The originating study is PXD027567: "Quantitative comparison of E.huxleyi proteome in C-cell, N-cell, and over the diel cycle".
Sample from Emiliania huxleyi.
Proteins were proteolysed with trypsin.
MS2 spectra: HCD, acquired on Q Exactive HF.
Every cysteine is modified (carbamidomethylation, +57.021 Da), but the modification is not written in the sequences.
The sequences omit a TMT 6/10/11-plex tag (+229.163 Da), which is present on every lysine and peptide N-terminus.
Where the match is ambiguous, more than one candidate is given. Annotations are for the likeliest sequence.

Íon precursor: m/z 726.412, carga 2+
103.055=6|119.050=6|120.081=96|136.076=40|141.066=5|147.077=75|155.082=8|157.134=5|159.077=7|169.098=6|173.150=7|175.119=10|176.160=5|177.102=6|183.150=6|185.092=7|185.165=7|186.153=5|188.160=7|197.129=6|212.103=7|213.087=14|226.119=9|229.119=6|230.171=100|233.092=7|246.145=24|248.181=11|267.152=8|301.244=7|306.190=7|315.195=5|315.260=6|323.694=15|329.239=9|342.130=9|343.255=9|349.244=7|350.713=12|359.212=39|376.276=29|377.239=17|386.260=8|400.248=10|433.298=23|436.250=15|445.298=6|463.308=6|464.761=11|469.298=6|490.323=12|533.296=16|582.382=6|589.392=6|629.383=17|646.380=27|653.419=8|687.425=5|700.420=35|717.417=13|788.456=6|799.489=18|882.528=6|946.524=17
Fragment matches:
120.081: Imm-F
147.077: y_1
229.119: y_2-17
230.171: intact tag
246.145: y_2
301.244: a_1
329.239: b_1
386.260: b_2
469.298: b_3-64
533.296: b_3
582.382: b_4-64
646.380: b_4
653.419: b_5-64
717.417: b_5
788.456: b_6
882.528: b_8-64
946.524: b_8
ID: VGM[+15.9949]LAATGFLVQ [99%]
Modifications: oxidation on M3 | Chemical formula: C63[13C]4H111N14[15N]O18S | Monoisotopic mass: 1450.8057 Da | Share of listed intensity explained: 45% | Cleavages seen: 9 of 11 | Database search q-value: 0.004 | Termini: one end was not made by the enzyme | Residues whose order the peaks leave open: T7-G8, F9-L10